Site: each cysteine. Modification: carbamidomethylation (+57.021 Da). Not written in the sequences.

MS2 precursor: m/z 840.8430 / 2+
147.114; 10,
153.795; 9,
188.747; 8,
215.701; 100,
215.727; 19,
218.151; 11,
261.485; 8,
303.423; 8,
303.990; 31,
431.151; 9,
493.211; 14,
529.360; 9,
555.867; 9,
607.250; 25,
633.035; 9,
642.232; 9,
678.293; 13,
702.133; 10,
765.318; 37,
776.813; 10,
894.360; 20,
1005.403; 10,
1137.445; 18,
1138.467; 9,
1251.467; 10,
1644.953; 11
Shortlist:
* ISDNNDQESANCDAK: secure, 99%
Molecular formula: C63H101N21O31S; Precursor mass error: +1.3 ppm; Backbone bonds with an ion: 9 of 14
Marked peaks: 147.114 [y1], 218.151 [y2], 431.151 [internal SDNN], 493.211 [y4], 607.250 [y5], 642.232 [b6-NH3], 678.293 [y6], 765.318 [y7], 894.360 [y8], 1005.403 [y9-NH3], 1137.445 [y10], 1251.467 [y11]

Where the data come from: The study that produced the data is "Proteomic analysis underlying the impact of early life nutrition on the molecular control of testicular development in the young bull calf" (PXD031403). organism=Bos taurus. Recorded for this sample: material: testes parenchyma. Digestion was done with trypsin. The instrument in this experiment was Q Exactive; ions were fragmented by HCD.